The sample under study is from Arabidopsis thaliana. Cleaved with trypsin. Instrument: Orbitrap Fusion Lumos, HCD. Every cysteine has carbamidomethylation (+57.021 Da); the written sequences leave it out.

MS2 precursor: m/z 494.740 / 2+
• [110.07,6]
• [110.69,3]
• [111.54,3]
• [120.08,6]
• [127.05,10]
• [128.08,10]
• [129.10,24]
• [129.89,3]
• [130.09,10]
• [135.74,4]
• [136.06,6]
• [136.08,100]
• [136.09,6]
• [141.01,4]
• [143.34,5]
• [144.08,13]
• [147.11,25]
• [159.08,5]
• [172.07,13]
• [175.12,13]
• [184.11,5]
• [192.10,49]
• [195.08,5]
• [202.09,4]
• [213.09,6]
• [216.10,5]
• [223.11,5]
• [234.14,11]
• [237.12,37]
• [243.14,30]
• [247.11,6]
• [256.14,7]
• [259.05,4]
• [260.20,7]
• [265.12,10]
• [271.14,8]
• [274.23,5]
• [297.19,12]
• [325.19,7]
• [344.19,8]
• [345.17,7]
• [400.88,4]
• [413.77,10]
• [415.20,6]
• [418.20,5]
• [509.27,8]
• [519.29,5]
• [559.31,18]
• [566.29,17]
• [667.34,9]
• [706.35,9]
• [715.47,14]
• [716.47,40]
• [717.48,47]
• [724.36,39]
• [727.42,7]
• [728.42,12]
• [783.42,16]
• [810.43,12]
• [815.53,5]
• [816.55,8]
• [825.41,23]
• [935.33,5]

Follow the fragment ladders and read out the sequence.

At charge 2+, a precursor m/z of 494.740 gives a neutral mass of 987.465 Da.

Series: y; read from: C-terminus; start: water plus a proton (19.018):
y1 147.11: +128.09 = K
y2 234.14: +87.03 = S
y4 509.27: +275.13 = tentatively F + Q, or K + M(+15.99), order unknown
y5 566.29: +57.02 = G
y6 667.34: +101.05 = T
y7 724.36: +57.02 = G
y8 825.41: +101.05 = T
Intact peptide (MH+) less the final y ion: 163.06 = Y

Putting the steps together: YTGTG[gap 275.13]SK. This is not a full sequence.

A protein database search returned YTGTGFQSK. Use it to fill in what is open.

The gap of 275.13 is FQ, calculated 275.127.
Peptide mass: 987.466 Da (calculated).

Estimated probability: 0.99
Peak labels: 120.08 = immonium F, 129.10 = y1-H2O, 130.09 = y1-NH3, 136.08 = immonium Y, 147.11 = y1, 216.10 = int(GTG), 234.14 = y2, 237.12 = a2, 247.11 = b2-H2O, 265.12 = b2, 344.19 = y3-H2O, 345.17 = y3-NH3, 509.27 = y4, 566.29 = y5, 667.34 = y6, 706.35 = y7-H2O, 724.36 = y7, 825.41 = y8